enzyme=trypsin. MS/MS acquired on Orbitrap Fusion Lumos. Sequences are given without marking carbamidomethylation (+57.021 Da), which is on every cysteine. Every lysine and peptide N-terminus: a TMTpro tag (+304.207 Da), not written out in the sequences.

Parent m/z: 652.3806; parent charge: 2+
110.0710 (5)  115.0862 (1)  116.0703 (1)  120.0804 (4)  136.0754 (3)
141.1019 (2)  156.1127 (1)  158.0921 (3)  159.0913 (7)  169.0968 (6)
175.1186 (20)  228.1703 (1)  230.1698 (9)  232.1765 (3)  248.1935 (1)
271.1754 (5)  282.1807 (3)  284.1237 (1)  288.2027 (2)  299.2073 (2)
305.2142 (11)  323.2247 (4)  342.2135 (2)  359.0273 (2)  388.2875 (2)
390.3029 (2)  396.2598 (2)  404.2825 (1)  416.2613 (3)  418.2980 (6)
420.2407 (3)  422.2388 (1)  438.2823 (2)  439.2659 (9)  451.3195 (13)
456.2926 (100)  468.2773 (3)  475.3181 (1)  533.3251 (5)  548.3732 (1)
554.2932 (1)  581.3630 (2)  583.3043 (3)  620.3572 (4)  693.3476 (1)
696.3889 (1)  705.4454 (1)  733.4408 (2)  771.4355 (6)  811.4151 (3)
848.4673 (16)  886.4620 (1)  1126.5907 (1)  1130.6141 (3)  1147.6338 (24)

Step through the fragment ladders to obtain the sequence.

Neutral mass 1302.747 Da (precursor m/z 652.3806, 2+).

y series, read from the C-terminus, starting from water plus a proton (19.018):
y1 175.1186: +156.1008 = R
y2 288.2027: +113.0841 = L/I
y4 456.2926: +168.0899 = possibly A + P (order not shown)
y? 771.4355: +315.1429 = unidentified residues
y? 886.4620: +115.0265 = D
MH+ - last y ion: 417.29 = L/I with the terminal +304.21

b ladder as read from the N-terminus, with a proton (1.007) as the base:
b1 418.2980: +417.2907 = L/I with the terminal +304.21
b2 533.3251: +115.0271 = D
b3 620.3572: +87.0321 = S
b4 733.4408: +113.0836 = L/I
b5 848.4673: +115.0265 = D

Sequence with mass gaps: LDSLD[168.0899 Da]LR. Mass does not tell L from I, so L stands for either.

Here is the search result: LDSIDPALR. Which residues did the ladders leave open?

PA accounts for the 168.0899 gap (calc. 168.090).
Total: 1302.747 Da calculated, 1302.747 Da from the precursor.

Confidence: 99%
Labelled peaks:
m/z 141.1019: PA-CO internal
m/z 158.0921: y1-NH3
m/z 169.0968: PA internal
m/z 175.1186: y1
m/z 271.1754: y2-NH3
m/z 282.1807: PAL internal
m/z 284.1237: DPA internal
m/z 288.2027: y2
m/z 305.2142: cleaved tag
m/z 342.2135: y3-NH3
m/z 390.3029: a1
m/z 418.2980: b1
m/z 438.2823: y4-H2O
m/z 439.2659: y4-NH3
m/z 456.2926: y4
m/z 533.3251: b2
m/z 554.2932: y5-NH3
m/z 620.3572: b3
m/z 705.4454: a4
m/z 733.4408: b4
m/z 771.4355: y7
m/z 848.4673: b5
m/z 886.4620: y8